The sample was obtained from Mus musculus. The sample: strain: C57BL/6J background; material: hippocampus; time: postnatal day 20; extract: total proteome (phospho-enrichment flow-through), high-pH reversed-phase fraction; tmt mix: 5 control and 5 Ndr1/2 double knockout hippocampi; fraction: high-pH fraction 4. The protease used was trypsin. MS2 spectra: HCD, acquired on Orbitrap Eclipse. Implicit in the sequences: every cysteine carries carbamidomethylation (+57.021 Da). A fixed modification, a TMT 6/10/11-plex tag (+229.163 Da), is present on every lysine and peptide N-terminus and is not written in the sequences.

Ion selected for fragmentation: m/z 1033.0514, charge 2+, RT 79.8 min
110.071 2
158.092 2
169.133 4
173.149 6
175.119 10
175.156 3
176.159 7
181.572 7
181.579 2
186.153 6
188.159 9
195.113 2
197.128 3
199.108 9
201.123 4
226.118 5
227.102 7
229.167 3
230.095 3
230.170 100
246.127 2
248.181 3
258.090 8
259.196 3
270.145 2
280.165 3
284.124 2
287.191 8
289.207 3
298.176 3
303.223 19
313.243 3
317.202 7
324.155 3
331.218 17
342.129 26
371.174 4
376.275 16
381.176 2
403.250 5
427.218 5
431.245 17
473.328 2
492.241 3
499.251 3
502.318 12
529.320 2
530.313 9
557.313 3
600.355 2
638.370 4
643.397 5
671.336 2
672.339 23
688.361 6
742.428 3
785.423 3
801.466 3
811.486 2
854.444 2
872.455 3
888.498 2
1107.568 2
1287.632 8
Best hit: SNVLTGSAPQQDFDK
Posterior probability: 99%
PTMs: only the fixed ones
Chemical formula: C84[13C]8H147N21[15N]2O30
Calculated monoisotopic mass: 2064.0893 Da
Mass error: -0.5 ppm
Share of listed intensity explained: 40%
Precursor neutral mass: 2064.088 Da
Residues whose order the peaks leave open: T5-G6, A8-D12, F13-D14
Peak annotations: 230.170 = tag ion, 431.245 = b2, 376.275 = y1, 502.318 = a3, 530.313 = b3, 317.202 = b1, 403.250 = a2, 643.397 = b4, 638.370 = y3, 289.207 = a1, 801.466 = b6, 888.498 = b7